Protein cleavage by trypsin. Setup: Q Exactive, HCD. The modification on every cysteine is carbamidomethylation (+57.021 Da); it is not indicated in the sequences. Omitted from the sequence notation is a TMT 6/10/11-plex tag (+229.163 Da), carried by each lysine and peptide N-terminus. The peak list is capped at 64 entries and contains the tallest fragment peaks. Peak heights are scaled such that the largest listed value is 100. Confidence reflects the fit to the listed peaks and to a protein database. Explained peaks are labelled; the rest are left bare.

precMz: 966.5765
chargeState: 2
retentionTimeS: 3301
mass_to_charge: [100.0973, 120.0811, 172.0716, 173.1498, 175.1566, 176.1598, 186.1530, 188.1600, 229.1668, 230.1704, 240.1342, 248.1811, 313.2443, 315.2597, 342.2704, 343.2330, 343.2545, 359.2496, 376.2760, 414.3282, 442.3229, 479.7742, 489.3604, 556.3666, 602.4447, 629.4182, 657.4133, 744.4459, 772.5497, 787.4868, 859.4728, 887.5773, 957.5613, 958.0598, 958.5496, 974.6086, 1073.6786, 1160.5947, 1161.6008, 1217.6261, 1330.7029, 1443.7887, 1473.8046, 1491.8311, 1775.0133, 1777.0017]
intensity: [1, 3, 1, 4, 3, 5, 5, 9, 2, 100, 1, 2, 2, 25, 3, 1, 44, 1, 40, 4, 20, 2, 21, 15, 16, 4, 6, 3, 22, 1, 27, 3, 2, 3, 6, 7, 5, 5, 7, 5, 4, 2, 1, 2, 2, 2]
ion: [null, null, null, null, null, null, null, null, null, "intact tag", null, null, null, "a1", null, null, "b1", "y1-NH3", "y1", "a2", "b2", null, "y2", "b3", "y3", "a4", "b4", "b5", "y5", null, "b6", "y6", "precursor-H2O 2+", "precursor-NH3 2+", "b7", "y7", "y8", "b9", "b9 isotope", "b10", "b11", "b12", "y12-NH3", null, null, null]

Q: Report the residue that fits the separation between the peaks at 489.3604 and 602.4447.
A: The gap amounts to 113.0843; the matching residue is leucine or isoleucine (L/I) at residue mass 113.0841.

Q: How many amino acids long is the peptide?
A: Residues: 14.

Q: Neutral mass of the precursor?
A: The calculation (m/z − 1.00728) × 2 returns 1931.138 Da.

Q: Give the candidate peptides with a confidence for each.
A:
1. IVNTSDVSDGILLK	99%

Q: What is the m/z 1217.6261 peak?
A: m/z 1217.6261 is assigned as b10, that is, the first 10 residues (IVNTSDVSDG), charge 1+.

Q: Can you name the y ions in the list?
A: y1, y2, y3, y5, y6, y7 and y8.

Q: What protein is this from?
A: Intermembrane lipid transfer protein VPS13C (Vps13c, Q8BX70), residues 1492 to 1505.